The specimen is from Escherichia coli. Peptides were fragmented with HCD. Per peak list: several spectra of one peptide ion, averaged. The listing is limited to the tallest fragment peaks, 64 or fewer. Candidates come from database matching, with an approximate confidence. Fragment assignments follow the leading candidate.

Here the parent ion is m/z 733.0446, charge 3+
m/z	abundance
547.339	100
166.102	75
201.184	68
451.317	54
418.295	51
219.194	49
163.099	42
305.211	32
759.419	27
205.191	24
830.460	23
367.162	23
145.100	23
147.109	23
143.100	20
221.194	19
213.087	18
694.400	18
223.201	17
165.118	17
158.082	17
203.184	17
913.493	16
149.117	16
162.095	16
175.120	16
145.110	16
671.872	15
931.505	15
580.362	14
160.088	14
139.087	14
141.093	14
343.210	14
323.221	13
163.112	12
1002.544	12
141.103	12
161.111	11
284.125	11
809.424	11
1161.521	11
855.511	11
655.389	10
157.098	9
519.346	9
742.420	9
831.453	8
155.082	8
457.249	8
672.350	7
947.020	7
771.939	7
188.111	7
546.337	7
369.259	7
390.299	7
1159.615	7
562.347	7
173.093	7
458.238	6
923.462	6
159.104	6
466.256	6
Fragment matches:
  451.317 y(1)
  580.362 y(2)
  694.400 y(3)
  809.424 y(4)
  923.462 y(5)
  418.295 b(1)
  547.339 b(2)
  759.419 b(4)
  830.460 b(5)
  931.505 b(6)
  1002.544 b(7)
  562.347 y(2)-H2O
  913.493 b(6)-H2O
  390.299 a(1)
  519.346 a(2)
  284.125 internal PDA
  305.211 cleaved tag
  831.453 b(5) M+1
Best match: [+304.2054]-LEPDATATGNNDNEK[+304.2054]
Probability: 0.99
Modifications: an iTRAQ 8-plex tag on the N-terminus and an iTRAQ 8-plex tag on K15
Elemental formula: C77[13C]14H149N25[15N]2O35
Matched intensity: 35%
Cleavages seen: 11 of 14
Source protein: Phosphotransferase RcsD (rcsD, P39838)
Residues: 250-264
Protein's organism: Escherichia coli